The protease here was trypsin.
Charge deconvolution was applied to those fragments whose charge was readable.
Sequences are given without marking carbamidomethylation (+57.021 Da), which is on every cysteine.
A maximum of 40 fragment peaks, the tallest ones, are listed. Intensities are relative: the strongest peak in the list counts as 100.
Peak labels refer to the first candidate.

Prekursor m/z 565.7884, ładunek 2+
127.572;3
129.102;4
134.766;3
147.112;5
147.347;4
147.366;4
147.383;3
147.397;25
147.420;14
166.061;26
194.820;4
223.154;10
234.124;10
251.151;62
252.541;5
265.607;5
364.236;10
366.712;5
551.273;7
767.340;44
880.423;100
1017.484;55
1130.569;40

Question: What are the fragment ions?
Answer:
- y1-18, 129.10
- y1, 147.11
- a2, 223.15
- b2, 251.15
- b3, 364.24
- y5, 551.27
- y7, 767.34
- y8, 880.42
- y9, 1017.48
- precursor, 1130.57

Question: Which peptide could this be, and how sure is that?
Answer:
1. IHISETSTDK (prob. 99%)